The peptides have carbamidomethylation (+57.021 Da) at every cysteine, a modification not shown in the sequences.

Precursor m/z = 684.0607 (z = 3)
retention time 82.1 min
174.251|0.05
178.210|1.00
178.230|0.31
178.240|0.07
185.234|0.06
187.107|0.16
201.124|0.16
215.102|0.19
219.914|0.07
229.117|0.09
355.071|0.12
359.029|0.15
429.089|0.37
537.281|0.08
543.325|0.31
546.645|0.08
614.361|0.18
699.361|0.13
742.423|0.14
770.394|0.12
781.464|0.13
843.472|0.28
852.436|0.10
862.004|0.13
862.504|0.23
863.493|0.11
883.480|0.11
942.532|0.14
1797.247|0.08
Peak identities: 187.107 a2 | 215.102 b2 | 543.325 y5 | 614.361 y6 | 742.423 y7 | 843.472 y8 | 862.004 y16^2+ | 862.504 y16^2+ 13C | 942.532 y9
Proposed peptides:
1. DVLPK[GG]LAGSLVTQAPISAR	90%
Modified residues: a diglycine remnant of ubiquitin on K5; Precursor mass error: +1.0 ppm; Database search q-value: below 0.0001; Stretches of unproven order: D1-V2, P4-L10, P15-R19

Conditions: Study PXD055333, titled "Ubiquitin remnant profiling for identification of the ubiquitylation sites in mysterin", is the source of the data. Sample: Homo sapiens. Sample details: strain: HEK293T; material: cells; genotype: mysterin wild type overexpression; extract: K-ε-GG ubiquitin remnant peptide enrichment. Protease used: trypsin. Fragmentation by HCD; spectra measured on Orbitrap Fusion Lumos.